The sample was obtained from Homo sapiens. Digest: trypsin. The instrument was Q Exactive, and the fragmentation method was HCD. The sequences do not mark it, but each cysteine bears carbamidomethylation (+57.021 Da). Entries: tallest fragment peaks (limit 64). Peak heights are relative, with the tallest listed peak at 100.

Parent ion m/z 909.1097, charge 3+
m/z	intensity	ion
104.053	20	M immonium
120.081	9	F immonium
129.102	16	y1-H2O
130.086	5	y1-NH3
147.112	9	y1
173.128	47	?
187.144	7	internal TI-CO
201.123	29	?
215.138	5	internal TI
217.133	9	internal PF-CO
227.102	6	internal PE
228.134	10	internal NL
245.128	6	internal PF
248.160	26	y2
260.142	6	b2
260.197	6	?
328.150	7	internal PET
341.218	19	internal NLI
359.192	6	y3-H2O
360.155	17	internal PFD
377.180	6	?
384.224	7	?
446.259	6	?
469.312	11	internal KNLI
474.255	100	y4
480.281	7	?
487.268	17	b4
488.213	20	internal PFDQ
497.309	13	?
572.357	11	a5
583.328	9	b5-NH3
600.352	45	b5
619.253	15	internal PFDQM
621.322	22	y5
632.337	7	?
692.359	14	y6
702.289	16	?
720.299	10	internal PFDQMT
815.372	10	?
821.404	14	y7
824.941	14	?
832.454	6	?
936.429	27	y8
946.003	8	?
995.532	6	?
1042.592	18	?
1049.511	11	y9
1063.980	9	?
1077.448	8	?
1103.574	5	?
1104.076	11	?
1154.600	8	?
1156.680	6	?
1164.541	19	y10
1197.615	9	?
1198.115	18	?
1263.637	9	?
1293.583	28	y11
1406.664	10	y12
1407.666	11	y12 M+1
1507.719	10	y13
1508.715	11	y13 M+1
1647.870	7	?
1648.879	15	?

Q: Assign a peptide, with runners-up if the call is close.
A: MKNLIPFDQMTIEDLN(+0.98)EAFPETK
Assignment confidence: very high

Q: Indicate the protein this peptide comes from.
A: ATP synthase peripheral stalk subunit d, mitochondrial (ATP5PD, O75947), residues 122 to 144.

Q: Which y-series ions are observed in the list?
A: y1, y2, y4, y5, y6, y7, y8, y9, y10, y11, y12 and y13.

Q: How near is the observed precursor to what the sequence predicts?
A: The calculated m/z comes out at 909.1082, for an error of +1.7 ppm.